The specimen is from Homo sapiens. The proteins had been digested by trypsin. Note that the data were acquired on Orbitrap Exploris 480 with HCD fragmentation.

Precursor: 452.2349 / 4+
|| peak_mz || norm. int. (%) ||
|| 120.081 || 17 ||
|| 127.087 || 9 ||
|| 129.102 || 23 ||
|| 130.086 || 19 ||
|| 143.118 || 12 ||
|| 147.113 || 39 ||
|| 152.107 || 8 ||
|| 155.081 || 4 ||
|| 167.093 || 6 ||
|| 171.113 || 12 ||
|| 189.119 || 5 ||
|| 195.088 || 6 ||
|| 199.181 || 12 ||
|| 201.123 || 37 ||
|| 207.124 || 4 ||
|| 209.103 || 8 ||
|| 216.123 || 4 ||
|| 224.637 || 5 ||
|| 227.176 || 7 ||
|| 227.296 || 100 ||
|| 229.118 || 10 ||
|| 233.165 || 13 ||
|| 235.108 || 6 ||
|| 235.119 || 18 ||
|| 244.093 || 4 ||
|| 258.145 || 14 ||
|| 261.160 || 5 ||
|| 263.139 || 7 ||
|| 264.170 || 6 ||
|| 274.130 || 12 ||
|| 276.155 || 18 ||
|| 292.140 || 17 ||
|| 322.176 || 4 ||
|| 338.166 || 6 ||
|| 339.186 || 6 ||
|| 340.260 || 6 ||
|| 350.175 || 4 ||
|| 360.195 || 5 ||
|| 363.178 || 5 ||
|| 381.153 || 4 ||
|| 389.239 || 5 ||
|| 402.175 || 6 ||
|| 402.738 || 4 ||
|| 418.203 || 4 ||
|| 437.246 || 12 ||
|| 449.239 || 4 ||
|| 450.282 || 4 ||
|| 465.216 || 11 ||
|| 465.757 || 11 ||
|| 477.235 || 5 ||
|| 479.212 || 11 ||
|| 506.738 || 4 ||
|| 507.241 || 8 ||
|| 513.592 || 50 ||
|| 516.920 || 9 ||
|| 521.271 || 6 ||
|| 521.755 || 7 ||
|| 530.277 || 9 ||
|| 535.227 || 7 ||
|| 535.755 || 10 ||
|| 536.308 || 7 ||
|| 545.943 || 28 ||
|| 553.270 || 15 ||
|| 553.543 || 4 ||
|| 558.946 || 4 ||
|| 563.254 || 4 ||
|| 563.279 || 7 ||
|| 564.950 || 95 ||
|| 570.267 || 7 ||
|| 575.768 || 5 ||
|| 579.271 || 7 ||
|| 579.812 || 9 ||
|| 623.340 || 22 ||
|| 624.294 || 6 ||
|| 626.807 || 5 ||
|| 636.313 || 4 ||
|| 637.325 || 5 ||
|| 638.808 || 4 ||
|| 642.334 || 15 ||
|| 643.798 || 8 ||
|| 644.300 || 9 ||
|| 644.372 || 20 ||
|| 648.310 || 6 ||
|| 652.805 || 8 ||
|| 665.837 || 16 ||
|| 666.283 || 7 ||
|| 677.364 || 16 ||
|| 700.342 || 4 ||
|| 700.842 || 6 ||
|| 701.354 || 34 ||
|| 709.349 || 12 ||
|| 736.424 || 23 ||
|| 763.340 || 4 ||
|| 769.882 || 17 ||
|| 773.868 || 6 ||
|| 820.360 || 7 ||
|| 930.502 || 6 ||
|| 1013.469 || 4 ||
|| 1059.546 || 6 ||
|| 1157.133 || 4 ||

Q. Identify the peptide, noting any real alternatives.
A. LGPHAGDVEGHLSFLEK
Certainty: 0.99
Could also be: none

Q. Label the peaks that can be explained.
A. 120.081 -> imm F, 127.087 -> int GP-CO, 129.102 -> y1-H2O, 130.086 -> y1-NH3, 143.118 -> a2, 147.113 -> y1, 155.081 -> int GP, 167.093 -> int GH-CO, 171.113 -> b2, 195.088 -> int GH, 201.123 -> int LS, 207.124 -> int PH-CO, 209.103 -> int HA, 229.118 -> int VE, 233.165 -> int FL-CO, 235.108 -> int SF, 235.119 -> int PH, 244.093 -> int AGD, 258.145 -> y2-H2O, 261.160 -> int FL, 276.155 -> y2, 292.140 -> int GPH, 363.178 -> int GPHA, 381.153 -> int HAGD, 389.239 -> y3, 437.246 -> y7++, 465.757 -> y8++, 477.235 -> int SFLE, 513.592 -> y14+++, 521.271 -> y9-H2O++, 530.277 -> y9++, 535.755 -> b11++, 536.308 -> y4, 545.943 -> y15+++, 564.950 -> y16+++, 579.812 -> y10++, 623.340 -> y5, 626.807 -> b13-H2O++, 637.325 -> y11++, 648.310 -> b7, 665.837 -> y12++, 700.342 -> b14-H2O++, 700.842 -> b14-H2O++ isotope, 701.354 -> y13++, 709.349 -> b14++, 736.424 -> y6, 769.882 -> y14++, 930.502 -> y8, 1059.546 -> y9

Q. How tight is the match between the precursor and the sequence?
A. A theoretical m/z of 452.2350 puts the error at -0.2 ppm.

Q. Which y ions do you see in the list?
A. y1, y2, y3, y4, y5, y6, y7, y8, y9, y10, y11, y12, y13, y14, y15 and y16.

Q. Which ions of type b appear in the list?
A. b2, b7, b11 and b14.

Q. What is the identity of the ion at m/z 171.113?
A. mz=171.113; ion=b2; description=the first 2 residues (LG), charge 1+